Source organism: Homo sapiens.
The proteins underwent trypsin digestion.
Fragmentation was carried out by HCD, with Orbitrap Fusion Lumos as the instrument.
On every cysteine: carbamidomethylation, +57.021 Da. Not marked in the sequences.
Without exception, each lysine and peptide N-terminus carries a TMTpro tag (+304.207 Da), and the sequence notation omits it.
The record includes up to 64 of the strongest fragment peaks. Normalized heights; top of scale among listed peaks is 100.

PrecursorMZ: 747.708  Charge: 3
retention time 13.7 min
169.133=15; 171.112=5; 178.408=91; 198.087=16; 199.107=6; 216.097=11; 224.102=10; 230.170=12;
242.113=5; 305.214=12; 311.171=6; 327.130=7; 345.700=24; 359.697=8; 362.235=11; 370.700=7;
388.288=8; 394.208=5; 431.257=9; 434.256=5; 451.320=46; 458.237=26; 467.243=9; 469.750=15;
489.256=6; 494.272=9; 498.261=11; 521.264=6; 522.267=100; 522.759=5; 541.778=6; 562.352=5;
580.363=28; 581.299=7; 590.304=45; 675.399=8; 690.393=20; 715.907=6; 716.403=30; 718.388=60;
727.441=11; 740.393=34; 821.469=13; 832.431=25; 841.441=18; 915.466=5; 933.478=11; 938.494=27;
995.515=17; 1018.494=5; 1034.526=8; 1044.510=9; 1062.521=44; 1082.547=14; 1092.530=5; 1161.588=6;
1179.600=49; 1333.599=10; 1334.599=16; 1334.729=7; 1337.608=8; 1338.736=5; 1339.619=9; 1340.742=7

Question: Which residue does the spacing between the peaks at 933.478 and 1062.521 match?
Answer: Measured gap 129.043 versus residue mass 129.043: a match to glutamate (E).

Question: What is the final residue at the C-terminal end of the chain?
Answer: K = lysine.

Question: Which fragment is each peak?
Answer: b2 = 522.267, b4 = 718.388, y8 = 1179.600, y1 = 451.320, y8++ = 590.304, b7 = 1062.521, y3 = 740.393, y2 = 580.363, y5 = 938.494, b5 = 832.431, a4 = 690.393, y4 = 841.441, y6 = 995.515, int. NT-H2O = 198.087, y5++ = 469.750, y7 = 1082.547, cleaved tag = 305.214, b6 = 933.478, int. NT = 216.097, y6++ = 498.261, b1 = 362.235, int. PSG-H2O = 224.102, a2 = 494.272, b7-H2O = 1044.510, a7 = 1034.526, y8-H2O++ = 581.299, y3++ = 370.700, y7++ = 541.778, y6-H2O++ = 489.256, int. PT = 199.107, y8-H2O = 1161.588, int. PVN = 311.171, int. PSG = 242.113, b6-H2O = 915.466, y2-H2O = 562.352, int. PT-CO = 171.112

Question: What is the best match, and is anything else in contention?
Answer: {"GCPVNTEPSGPTCEK": 0.99}

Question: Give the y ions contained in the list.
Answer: y1, y2, y3, y4, y5, y6, y7 and y8.